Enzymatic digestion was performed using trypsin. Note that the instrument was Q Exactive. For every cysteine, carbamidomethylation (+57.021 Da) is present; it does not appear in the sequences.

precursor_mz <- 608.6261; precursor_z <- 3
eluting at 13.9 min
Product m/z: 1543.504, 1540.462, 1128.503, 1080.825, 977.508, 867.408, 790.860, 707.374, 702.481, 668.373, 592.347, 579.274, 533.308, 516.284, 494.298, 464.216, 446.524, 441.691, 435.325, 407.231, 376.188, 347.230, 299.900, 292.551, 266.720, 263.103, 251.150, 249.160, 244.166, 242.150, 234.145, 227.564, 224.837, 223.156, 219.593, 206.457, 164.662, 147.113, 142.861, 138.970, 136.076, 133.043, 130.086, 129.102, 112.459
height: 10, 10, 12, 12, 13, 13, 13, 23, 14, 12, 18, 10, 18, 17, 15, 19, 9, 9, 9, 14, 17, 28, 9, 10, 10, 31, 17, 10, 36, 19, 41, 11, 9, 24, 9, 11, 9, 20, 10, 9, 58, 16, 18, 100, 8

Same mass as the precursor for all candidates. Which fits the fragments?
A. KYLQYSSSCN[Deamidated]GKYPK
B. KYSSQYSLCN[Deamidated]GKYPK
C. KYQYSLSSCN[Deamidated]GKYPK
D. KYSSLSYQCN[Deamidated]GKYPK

Answer: A, KYLQYSSSCN[Deamidated]GKYPK. How many b and y ions does each candidate match? 9 for A, 7 for B, 7 for C and 7 for D.

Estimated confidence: 0.99
Annotated peaks:
129.102 y1-H2O
130.086 y1-NH3
133.043 immonium C(cam)
136.076 immonium Y
147.113 y1
244.166 y2
407.231 y3
464.216 int(N[Deamidated]GKY)
516.284 b4-NH3
533.308 b4
592.347 y5
707.374 y6
790.860 b13²⁺
867.408 y7
1128.503 y10